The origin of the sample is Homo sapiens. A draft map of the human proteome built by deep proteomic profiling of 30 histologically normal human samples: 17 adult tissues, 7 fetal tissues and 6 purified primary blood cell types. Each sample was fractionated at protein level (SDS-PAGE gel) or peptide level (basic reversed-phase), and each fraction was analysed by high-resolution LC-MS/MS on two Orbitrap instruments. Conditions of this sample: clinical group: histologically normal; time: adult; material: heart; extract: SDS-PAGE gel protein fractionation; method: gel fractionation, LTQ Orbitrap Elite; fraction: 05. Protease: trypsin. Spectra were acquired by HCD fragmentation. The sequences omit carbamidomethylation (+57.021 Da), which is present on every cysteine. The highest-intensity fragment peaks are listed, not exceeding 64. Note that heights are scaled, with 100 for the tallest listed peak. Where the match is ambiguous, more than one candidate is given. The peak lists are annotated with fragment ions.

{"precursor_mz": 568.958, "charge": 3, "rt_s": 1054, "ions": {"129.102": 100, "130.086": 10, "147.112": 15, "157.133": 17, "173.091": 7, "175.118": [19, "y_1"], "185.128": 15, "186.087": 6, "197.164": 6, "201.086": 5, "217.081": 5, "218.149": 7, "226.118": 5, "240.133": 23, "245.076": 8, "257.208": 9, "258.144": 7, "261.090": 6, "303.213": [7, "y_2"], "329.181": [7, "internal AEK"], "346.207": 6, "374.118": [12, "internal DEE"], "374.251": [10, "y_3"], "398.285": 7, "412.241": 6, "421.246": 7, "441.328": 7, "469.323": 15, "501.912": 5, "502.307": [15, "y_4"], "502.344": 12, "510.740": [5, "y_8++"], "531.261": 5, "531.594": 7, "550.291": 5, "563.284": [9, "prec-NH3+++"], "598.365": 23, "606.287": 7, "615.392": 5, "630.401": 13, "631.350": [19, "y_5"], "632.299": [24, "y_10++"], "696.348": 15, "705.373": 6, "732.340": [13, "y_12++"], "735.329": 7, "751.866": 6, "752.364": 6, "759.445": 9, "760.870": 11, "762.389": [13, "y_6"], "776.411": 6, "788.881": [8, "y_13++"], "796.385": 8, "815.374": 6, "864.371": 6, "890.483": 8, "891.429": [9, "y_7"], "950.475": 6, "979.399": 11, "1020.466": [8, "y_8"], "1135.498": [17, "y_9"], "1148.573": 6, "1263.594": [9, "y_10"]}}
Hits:
- KLAEKDEEMEQAKR - 0.99
Chemical formula: C70H121N21O26S
Share of listed intensity explained: 29%
Observed mass: 1703.852 Da